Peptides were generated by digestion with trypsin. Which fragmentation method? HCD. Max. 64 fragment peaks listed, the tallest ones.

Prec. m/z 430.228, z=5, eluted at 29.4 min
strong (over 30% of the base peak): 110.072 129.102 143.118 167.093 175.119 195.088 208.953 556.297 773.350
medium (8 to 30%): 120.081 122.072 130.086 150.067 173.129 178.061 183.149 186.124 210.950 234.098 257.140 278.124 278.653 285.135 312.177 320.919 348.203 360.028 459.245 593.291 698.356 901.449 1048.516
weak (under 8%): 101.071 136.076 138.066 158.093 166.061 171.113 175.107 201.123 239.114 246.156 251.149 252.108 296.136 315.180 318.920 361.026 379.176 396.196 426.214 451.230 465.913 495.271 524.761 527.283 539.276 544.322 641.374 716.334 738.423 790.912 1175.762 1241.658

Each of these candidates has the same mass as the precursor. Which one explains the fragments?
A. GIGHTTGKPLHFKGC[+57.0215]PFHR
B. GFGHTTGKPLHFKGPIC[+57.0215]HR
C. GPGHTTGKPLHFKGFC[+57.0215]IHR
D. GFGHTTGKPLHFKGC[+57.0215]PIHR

Best fit: A

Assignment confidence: 99%
What each peak is: {"y1": 175.119, "y2": 312.177, "y3": 459.245, "y4": 556.297, "y4^2+": 278.653, "y5": 716.334, "y6": 773.350, "y7": 901.449, "y7^2+": 451.230, "y8": 1048.516, "y8^2+": 524.761, "y9^2+": 593.291, "y11^2+": 698.356, "y11^3+": 465.913, "y13^2+": 790.912, "b2": 171.113, "y1-NH3": 158.093, "y4-NH3": 539.276, "a2": 143.118, "internal GH-CO": 167.093, "internal GK": 186.124, "internal GH": 195.088, "internal HT": 239.114, "internal LH": 251.149, "internal HF-CO": 257.140, "internal GHT-H2O": 278.124, "internal HF": 285.135, "internal GHT": 296.136, "internal PLH": 348.203, "internal PLHF": 495.271, "imm H": 110.072, "imm F": 120.081}